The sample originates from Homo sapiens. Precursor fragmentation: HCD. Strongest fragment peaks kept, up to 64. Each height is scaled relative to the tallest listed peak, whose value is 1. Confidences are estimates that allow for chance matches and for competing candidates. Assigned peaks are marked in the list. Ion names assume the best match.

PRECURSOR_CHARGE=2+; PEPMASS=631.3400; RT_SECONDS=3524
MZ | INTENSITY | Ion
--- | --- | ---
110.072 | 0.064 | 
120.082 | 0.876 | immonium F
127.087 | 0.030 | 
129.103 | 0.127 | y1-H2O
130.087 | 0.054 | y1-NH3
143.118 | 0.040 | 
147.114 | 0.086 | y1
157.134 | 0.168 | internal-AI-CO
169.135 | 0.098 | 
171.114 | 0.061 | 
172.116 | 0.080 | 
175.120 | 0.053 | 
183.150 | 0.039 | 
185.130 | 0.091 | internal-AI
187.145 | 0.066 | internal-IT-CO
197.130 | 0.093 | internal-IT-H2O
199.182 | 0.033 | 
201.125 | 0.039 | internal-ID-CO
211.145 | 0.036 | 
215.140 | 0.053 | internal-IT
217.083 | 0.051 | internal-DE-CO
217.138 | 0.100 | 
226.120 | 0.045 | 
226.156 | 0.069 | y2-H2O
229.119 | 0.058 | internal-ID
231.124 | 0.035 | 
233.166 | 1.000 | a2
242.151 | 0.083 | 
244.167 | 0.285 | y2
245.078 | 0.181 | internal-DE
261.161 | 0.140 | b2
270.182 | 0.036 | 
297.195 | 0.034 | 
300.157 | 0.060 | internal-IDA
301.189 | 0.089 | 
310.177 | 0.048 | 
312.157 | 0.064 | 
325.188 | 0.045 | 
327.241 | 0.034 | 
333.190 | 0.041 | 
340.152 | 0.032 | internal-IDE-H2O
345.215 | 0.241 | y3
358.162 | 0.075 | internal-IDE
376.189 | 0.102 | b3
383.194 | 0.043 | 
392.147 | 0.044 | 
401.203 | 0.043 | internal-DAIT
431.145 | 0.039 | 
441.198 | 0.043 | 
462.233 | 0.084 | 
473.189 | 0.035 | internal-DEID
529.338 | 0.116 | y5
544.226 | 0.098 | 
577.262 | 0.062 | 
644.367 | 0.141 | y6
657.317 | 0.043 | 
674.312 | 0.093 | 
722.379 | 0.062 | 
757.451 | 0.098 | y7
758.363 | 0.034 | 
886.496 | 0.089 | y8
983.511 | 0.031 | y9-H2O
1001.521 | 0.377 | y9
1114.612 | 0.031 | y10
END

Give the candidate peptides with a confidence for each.
FIDEIDAITPK
P(correct): 99%